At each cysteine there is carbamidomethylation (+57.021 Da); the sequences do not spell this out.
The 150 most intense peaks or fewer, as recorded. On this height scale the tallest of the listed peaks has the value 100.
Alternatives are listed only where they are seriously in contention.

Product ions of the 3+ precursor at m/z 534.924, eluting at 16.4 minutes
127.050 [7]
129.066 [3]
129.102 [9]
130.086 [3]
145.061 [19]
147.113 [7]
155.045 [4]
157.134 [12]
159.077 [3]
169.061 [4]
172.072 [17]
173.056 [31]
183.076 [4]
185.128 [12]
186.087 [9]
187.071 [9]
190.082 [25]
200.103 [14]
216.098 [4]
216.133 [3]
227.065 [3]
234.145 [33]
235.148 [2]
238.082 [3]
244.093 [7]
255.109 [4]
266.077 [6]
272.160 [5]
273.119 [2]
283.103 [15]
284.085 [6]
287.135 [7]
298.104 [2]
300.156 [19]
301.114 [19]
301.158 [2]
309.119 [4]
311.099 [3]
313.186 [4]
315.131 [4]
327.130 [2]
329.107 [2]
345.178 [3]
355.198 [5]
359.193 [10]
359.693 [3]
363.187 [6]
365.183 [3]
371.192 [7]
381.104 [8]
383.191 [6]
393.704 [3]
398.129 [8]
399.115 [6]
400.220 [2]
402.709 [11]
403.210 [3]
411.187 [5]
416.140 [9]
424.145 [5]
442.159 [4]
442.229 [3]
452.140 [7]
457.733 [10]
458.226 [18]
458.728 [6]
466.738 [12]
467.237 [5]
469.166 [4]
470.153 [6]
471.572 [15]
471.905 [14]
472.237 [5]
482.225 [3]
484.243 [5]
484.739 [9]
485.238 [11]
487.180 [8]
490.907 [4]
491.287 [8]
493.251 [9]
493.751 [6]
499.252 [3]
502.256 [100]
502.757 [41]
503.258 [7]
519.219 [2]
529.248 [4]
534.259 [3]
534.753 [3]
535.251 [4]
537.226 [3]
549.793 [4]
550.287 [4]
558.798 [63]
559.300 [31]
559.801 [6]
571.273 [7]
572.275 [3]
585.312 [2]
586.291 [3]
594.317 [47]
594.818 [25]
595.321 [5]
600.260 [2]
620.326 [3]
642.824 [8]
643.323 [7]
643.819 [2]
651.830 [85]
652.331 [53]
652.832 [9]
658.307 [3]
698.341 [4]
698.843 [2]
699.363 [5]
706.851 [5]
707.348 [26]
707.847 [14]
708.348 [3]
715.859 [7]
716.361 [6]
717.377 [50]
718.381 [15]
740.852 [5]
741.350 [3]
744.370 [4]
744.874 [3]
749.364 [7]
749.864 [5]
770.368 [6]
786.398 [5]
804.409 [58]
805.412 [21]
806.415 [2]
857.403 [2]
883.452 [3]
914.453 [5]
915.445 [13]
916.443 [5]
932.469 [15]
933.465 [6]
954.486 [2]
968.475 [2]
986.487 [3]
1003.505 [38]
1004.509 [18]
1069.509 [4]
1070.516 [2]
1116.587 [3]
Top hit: DGQDAIAQSPEKESK
Confidence: 0.99
Modifications: none | Formula: C65H107N19O28 | Monoisotopic mass: 1601.7533 Da | Matched intensity: 83% | Backbone bonds with an ion: 14 of 14 | Order not fixed by the main ion series: none
Ion assignments:
y(1) +K	147.113
y(2) +S	234.145
y(3) +E	363.187
y(4) +K	491.287
y(5) +E	620.326
y(6) +P	717.377
y(6)^2	359.193
y(7) +S	804.409
y(7)^2	402.709
y(8) +Q	932.469
y(8)^2	466.738
y(9) +A	1003.505
y(9)^2	502.256
y(10) +I	1116.587
y(10)^2	558.798
y(11)^2 +A	594.317
y(12)^2 +D	651.830
y(13)^2 +Q	715.859
y(14)^2 +G	744.370
b(2) +DG	173.056
b(3) +Q	301.114
b(4) +D	416.140
b(5) +A	487.180
b(6) +I	600.260
y(1)-H2O	129.102
y(1)-NH3	130.086
y(2)-H2O	216.133
y(3)-H2O	345.178
y(6)-H2O	699.363
y(7)-H2O	786.398
y(7)-H2O^2	393.704
y(8)-H2O	914.453
y(8)-NH3	915.445
y(8)-H2O^2	457.733
y(8)-NH3^2	458.226
y(9)-NH3	986.487
y(9)-H2O^2	493.251
y(10)-H2O^2	549.793
y(10)-NH3^2	550.287
y(11)-H2O^2	585.312
y(12)-H2O^2	642.824
y(13)-H2O^2	706.851
y(13)-NH3^2	707.348
b(2)-H2O	155.045
b(3)-H2O	283.103
b(3)-NH3	284.085
b(4)-H2O	398.129
b(4)-NH3	399.115
b(5)-H2O	469.166
b(5)-NH3	470.153
a(2)	145.061
a(3)	273.119
precursor-NH3^3	529.248
internal AI-CO	157.134
internal DA-CO	159.077
internal AI	185.128
internal GQ	186.087
internal DA	187.071
internal AQ	200.103
internal QS	216.098
internal QD	244.093
internal AQS	287.135
internal DAI	300.156
internal IAQ	313.186
internal QDA	315.131
internal PEK	355.198
internal DAIA	371.192
internal IAQS	400.220
internal SPEK	442.229
internal PEKE	484.243
internal PEKES	571.273
y(2) M+1	235.148
internal DAI M+1	301.158
y(6)^2 M+1	359.693
y(7)^2 M+1	403.210
y(8)-NH3^2 M+1	458.728
y(8)^2 M+1	467.237
y(9)-H2O^2 M+1	493.751
y(9)^2 M+1	502.757
y(9)^2 M+2	503.258
y(10)^2 M+1	559.300
y(10)^2 M+2	559.801
internal PEKES M+1	572.275
y(11)^2 M+1	594.818
y(11)^2 M+2	595.321
y(12)-H2O^2 M+1	643.323
y(12)-H2O^2 M+2	643.819
y(12)^2 M+1	652.331
y(12)^2 M+2	652.832
y(13)-NH3^2 M+1	707.847
y(13)-NH3^2 M+2	708.348
y(13)^2 M+1	716.361
y(6) M+1	718.381
y(14)^2 M+1	744.874
y(7) M+1	805.412
y(7) M+2	806.415
y(8)-NH3 M+1	916.443
y(8) M+1	933.465
y(9) M+1	1004.509

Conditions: The sample: run type: standard. Ions fragmented via HCD. Origin: chemical peptide synthesis.